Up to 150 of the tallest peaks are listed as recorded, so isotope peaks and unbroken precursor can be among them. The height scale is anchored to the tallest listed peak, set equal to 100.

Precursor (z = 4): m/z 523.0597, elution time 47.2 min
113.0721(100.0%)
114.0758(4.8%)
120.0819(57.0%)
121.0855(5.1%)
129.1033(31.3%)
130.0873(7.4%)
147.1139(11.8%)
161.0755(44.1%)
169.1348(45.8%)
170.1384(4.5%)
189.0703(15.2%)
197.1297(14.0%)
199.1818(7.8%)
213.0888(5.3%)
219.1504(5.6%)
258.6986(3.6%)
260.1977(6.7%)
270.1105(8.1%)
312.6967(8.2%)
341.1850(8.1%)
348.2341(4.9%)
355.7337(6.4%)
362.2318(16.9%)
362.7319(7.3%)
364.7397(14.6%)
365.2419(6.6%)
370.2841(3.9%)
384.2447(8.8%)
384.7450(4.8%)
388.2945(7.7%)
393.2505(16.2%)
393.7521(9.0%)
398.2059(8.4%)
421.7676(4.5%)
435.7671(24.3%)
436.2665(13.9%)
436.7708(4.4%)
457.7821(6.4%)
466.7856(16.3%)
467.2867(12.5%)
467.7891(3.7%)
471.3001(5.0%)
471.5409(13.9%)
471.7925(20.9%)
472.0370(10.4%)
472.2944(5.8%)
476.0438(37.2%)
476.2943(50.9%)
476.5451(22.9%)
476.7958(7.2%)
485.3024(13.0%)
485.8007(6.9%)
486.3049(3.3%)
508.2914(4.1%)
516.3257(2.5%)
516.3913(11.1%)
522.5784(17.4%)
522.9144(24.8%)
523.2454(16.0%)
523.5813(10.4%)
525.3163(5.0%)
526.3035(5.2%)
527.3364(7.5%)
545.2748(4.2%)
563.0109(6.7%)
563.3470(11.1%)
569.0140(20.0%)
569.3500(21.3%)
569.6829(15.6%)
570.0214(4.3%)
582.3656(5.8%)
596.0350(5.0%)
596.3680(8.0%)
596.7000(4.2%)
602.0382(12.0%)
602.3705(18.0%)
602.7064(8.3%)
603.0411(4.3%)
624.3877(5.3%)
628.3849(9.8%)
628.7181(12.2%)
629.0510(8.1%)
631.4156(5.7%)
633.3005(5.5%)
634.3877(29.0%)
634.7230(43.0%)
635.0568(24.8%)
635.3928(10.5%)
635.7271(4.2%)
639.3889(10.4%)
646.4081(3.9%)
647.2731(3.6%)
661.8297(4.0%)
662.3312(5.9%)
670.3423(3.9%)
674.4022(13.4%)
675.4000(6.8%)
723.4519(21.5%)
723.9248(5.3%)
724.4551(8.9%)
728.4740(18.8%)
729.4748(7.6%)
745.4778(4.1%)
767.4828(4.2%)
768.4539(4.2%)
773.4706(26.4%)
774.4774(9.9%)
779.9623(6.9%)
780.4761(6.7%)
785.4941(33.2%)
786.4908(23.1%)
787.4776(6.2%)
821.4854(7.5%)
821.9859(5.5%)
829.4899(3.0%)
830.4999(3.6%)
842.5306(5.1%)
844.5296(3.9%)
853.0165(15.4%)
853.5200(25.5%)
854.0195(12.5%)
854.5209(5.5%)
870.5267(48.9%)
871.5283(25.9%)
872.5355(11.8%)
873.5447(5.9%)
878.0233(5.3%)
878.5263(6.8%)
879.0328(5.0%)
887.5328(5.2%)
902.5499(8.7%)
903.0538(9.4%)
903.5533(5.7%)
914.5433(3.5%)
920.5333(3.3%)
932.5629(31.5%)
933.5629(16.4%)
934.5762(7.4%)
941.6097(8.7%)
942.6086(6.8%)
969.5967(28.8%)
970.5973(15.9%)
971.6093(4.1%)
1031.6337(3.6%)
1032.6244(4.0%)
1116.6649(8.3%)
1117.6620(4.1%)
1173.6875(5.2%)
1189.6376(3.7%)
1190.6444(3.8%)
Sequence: GMPVTARVVFVFGPDKKLK
Est. probability: 99%
Lower-ranked matches: none in contention
PTMs: none
Elemental formula: C98H161N25O23S
Intensity explained: 50%
Organism: Homo sapiens
Neutral mass: 2088.210 Da
Order not shown by the fragments: G1-M2, T5-V8, V9-F10
Assignments: 120.0819 (Imm-F), 121.0855 (Imm-F M+1), 129.1033 (y1-H2O), 130.0873 (y1-NH3), 147.1139 (y1), 161.0755 (a2), 189.0703 (b2), 258.6986 (y4++), 260.1977 (y2), 270.1105 (GPD internal), 341.1850 (PDK internal), 355.7337 (y6-H2O++), 364.7397 (y6++), 365.2419 (y6++ M+1), 370.2841 (y3-H2O), 384.2447 (y7-H2O++), 384.7450 (y7-H2O++ M+1), 388.2945 (y3), 393.2505 (y7++), 393.7521 (y7++ M+1), 398.2059 (GPDK internal), 457.7821 (y8-H2O++), 466.7856 (y8++), 467.2867 (y8++ M+1), 467.7891 (y8++ M+2), 476.0438 (y17++++), 476.2943 (y17++++ M+1), 476.5451 (y17++++ M+2), 476.7958 (y17++++ M+3), 516.3913 (y4), 525.3163 (PVTAR internal), 569.0140 (y15+++), 569.3500 (y15+++ M+1), 569.6829 (y15+++ M+2), 570.0214 (y15+++ M+3), 582.3656 (PDKKL internal), 602.0382 (y16+++), 602.3705 (y16+++ M+1), 602.7064 (y16+++ M+2), 603.0411 (y16+++ M+3), 624.3877 (PVTARV internal), 631.4156 (y5), 634.3877 (y17+++), 634.7230 (y17+++ M+1), 635.0568 (y17+++ M+2), 635.3928 (y17+++ M+3), 639.3889 (y11++), 728.4740 (y6), 729.4748 (y6 M+1), 767.4828 (y7-H2O), 785.4941 (y7), 786.4908 (y7 M+1), 853.0165 (y15++), 853.5200 (y15++ M+1), 854.0195 (y15++ M+2), 854.5209 (y15++ M+3), 902.5499 (y16++), 903.0538 (y16++ M+1), 903.5533 (y16++ M+2), 932.5629 (y8), 933.5629 (y8 M+1), 1031.6337 (y9)

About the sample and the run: The sample comes from Homo sapiens. Cleavage enzyme: trypsin. Dissociation method: HCD.